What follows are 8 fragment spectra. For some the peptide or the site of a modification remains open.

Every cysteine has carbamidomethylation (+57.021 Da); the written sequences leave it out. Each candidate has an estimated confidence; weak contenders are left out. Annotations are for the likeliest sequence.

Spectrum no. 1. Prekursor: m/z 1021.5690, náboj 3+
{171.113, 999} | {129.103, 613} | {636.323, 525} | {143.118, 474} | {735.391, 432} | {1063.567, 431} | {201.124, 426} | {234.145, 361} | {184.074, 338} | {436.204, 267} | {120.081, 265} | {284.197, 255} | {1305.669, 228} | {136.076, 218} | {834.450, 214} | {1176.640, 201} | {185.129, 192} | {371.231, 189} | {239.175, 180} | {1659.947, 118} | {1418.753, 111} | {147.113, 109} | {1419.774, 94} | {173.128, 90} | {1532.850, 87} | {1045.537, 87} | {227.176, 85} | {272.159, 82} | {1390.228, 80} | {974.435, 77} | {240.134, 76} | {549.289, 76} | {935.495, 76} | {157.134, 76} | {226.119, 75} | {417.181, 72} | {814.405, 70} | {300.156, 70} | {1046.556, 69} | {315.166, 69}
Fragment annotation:
129.10 → y1-18
136.08 → imm Y
143.12 → a2
147.11 → y1
157.13 → internal-AL-28
171.11 → b2
173.13 → internal-LS-28
185.13 → internal-AL
201.12 → internal-LS
227.18 → internal-LI
234.15 → y2
272.16 → internal-ALS
284.20 → b3
300.16 → internal-ELG
371.23 → b4
436.20 → y4
549.29 → y5
636.32 → y6
735.39 → y7
834.45 → y8
935.50 → y9
1045.54 → y11-18
1046.56 → y11-17
1063.57 → y11
1176.64 → y12
1305.67 → y13
1418.75 → y14
1659.95 → y16
Shortlist:
* VALSGSGNVAQYAALKLIELGATVVSLSDSK picked at isotope +1 [0.90]
* VALSGSGN[Deamidated]VAQYAALKLIELGATVVSLSDSK [0.10]
A deamidated peptide is hard to tell from a heavier isotope of the unmodified one.
Mods: none
Matched intensity: 83%
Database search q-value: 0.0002

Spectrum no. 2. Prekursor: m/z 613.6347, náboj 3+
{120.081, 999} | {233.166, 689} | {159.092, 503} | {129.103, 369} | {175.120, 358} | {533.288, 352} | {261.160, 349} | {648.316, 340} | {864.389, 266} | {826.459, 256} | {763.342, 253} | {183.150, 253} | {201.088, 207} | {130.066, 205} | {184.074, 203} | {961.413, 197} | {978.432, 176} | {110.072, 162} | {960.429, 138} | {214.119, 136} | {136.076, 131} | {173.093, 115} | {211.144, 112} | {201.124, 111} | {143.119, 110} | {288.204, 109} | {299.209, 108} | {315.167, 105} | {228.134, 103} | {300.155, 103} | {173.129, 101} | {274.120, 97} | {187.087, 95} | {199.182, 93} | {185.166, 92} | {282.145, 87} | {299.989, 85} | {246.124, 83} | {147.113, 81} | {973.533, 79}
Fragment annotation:
120.08 → imm F
159.09 → imm W
173.13 → internal-LS-28
175.12 → y1
201.12 → internal-LS
214.12 → internal-VGG
228.13 → internal-GGL
233.17 → a2
246.12 → internal-SW-28
261.16 → b2
274.12 → internal-SW
288.20 → y2
315.17 → internal-GGLS
533.29 → y4
648.32 → y5
763.34 → y6
864.39 → y7
960.43 → y8-18
961.41 → y8-17
978.43 → y8
Shortlist:
* LFVGGLSWNTDDNMLR picked at isotope +1 [0.99]
Mods: none
Matched intensity: 65%
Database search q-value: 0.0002

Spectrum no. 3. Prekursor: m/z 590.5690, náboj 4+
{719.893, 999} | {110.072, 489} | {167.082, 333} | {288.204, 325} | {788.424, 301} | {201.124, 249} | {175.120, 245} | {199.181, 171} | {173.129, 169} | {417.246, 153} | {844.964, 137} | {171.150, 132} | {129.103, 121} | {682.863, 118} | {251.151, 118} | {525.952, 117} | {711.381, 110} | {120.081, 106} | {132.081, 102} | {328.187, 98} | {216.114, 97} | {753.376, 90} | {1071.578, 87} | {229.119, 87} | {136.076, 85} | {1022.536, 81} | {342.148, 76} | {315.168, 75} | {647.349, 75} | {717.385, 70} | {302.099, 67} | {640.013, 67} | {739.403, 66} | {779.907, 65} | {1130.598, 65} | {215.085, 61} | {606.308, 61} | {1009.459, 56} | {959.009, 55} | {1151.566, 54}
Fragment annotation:
136.08 → imm Y
175.12 → y1
199.18 → a2
647.35 → y11^2
682.86 → y12^2
717.39 → y6
739.40 → y13^2
1130.60 → y10
Shortlist:
* IIN[Deamidated]EPTAAAIAYGLDKKVEGER [0.55]
* IINEPTAAAIAYGLDKKVEGER picked at isotope +1 [0.25]
A deamidated peptide is hard to tell from a heavier isotope of the unmodified one.

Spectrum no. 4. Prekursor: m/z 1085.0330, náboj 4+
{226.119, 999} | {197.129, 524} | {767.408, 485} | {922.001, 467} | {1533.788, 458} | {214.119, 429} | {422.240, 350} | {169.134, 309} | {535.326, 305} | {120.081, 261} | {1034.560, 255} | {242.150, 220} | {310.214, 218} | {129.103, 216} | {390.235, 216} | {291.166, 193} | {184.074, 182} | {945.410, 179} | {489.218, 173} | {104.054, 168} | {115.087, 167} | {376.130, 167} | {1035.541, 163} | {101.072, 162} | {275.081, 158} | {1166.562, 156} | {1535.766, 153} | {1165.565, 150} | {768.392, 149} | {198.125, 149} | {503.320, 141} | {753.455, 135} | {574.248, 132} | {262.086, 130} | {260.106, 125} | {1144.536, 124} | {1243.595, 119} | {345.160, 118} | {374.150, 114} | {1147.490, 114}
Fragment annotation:
101.07 → imm Q
104.05 → imm M
120.08 → imm F
129.10 → y1-18
214.12 → b2
291.17 → y3
310.21 → internal-PVI
345.16 → b3
374.15 → internal-NMQ
376.13 → internal-TCN
390.24 → y4
422.24 → internal-PQPV
503.32 → y5
535.33 → internal-PQPVI
753.46 → y7
922.00 → y17^2
945.41 → b9
1034.56 → y19^2
1147.49 → b11
1533.79 → y14
Shortlist:
* VNMQDASAQMALLQFMTCNLPQPVIPASIHCDHLIVGSK picked at isotope +2 [0.45]
* VNMQDASAQMALLQFMTCN[Deamidated]LPQPVIPASIHCDHLIVGSK picked at isotope +1 [0.35]
* VNMQDASAQMALLQ[Deamidated]FMTCNLPQPVIPASIHCDHLIVGSK picked at isotope +1 [0.10]
A deamidated peptide is hard to tell from a heavier isotope of the unmodified one.

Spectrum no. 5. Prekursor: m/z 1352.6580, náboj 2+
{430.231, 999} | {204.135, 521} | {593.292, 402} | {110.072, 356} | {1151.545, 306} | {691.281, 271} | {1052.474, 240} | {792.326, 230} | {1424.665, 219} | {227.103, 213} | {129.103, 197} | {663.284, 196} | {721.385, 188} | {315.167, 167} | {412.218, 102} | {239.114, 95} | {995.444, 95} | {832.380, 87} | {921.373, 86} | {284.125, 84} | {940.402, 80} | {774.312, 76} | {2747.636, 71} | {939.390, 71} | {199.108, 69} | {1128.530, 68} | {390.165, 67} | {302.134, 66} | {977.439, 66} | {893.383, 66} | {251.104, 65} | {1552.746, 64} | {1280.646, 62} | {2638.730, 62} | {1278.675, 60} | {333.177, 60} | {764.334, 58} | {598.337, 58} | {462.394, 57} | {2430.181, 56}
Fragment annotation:
110.07 → imm H
129.10 → y1-18
199.11 → internal-PE-28
204.14 → y2
227.10 → internal-PE
239.11 → internal-HT
251.10 → a2
284.13 → internal-PEG
315.17 → y3-18
333.18 → y3
390.17 → internal-PEY
412.22 → y4-18
430.23 → y4
593.29 → y5
663.28 → a6
691.28 → b6
721.39 → y6
764.33 → a7
774.31 → b7-18
792.33 → b7
921.37 → b8-18
939.39 → b8
1052.47 → b9
1128.53 → b19-18^2
1151.55 → b10
1424.67 → y12
1552.75 → y13
Shortlist:
* DYFGAHTFLVKPEYANEKYPEGK picked at isotope +1 [0.99]
Mods: none
Matched intensity: 86%
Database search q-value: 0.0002

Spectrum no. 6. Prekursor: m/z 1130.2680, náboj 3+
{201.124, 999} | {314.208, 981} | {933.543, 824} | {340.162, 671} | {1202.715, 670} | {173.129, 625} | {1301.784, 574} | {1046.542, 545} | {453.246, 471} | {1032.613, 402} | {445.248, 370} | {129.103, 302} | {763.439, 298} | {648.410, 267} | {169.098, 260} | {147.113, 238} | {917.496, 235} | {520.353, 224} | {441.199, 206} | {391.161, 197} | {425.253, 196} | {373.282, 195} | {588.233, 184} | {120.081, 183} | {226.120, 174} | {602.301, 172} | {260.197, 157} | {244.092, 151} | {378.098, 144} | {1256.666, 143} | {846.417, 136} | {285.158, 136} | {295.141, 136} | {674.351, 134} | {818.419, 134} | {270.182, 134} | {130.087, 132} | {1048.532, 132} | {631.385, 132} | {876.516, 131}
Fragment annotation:
120.08 → imm F
129.10 → y1-18
130.09 → y1-17
147.11 → y1
169.10 → internal-PA
173.13 → a2
201.12 → b2
226.12 → internal-PAG
244.09 → internal-DQ
260.20 → y2
270.18 → internal-IVG
285.16 → internal-GNI
314.21 → b3
340.16 → internal-PAGN
373.28 → y3
378.10 → internal-DDM[Oxidation]
391.16 → internal-DQF
441.20 → internal-PIDD
445.25 → b4
453.25 → internal-PAGNI
520.35 → y4
588.23 → internal-PIDDM[Oxidation]
631.39 → y5-17
648.41 → y5
763.44 → y6
818.42 → b8
876.52 → y7
917.50 → b9
933.54 → y8
1032.61 → y9
1046.54 → b10
1202.72 → y11
1256.67 → b12
1301.78 → y12
Shortlist:
* TVLMMGGKVEPIDDM[Oxidation]PAGNIVGLVGIDQFLLK picked at isotope +2 [0.90]
* TVLMMGGKVEPIDDM[Oxidation]PAGN[Deamidated]IVGLVGIDQFLLK picked at isotope +1 [0.05]
A deamidated peptide is hard to tell from a heavier isotope of the unmodified one.
Mods: oxidation on M15
Matched intensity: 93%
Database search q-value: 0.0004

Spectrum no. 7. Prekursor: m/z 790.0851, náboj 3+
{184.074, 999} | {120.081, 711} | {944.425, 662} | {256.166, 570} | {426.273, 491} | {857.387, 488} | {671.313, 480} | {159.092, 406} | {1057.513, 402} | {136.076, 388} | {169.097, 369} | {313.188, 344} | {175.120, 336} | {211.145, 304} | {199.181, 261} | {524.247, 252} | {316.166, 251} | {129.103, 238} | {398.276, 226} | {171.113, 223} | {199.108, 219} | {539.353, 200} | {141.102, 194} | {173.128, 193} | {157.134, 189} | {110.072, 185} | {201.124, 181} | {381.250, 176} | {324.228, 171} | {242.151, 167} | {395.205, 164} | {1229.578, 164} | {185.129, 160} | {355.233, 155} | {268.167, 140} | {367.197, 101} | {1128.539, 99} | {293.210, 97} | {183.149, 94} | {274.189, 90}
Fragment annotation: -
Shortlist: no peptide assigned

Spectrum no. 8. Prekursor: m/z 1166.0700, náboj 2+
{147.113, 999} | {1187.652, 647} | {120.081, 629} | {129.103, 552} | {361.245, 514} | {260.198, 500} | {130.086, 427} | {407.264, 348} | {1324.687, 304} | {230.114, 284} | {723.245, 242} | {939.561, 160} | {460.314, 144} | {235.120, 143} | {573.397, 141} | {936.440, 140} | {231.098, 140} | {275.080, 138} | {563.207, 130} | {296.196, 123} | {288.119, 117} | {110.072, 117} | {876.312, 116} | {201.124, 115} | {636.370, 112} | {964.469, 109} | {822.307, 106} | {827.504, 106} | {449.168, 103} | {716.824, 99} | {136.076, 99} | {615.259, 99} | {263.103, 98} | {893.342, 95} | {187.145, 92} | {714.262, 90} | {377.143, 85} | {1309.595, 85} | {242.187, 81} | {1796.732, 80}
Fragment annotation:
110.07 → imm H
120.08 → imm F
129.10 → y1-18
130.09 → y1-17
147.11 → y1
201.12 → internal-VT
235.12 → internal-HP
242.19 → y2-18
260.20 → y2
263.10 → internal-DF
275.08 → internal-NC
288.12 → internal-SAE
361.25 → y3
377.14 → internal-FDN
449.17 → b4
460.31 → y4
563.21 → b5
573.40 → y5
615.26 → internal-PTSAEE
723.25 → b6
822.31 → b7
876.31 → b8-17
893.34 → b8
1187.65 → y11
Shortlist:
* ADFDNCVAIHPTSAEELVTLK picked at isotope +1 [0.99]
Mods: only the fixed ones
Matched intensity: 73%
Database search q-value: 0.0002

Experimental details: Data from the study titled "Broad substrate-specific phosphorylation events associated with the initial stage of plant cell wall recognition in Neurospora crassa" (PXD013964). Derived from Neurospora crassa. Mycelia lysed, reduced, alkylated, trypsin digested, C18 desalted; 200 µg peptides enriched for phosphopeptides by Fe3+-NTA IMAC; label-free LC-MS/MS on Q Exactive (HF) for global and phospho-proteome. Experimental condition: strain: FGSC 2489; genotype: wild type; medium: Vogel's salts, pre-grown on 2% sucrose; treatment: D-xylose; dose: 2 mM; time: 2 minute. The peptides result from digestion with trypsin.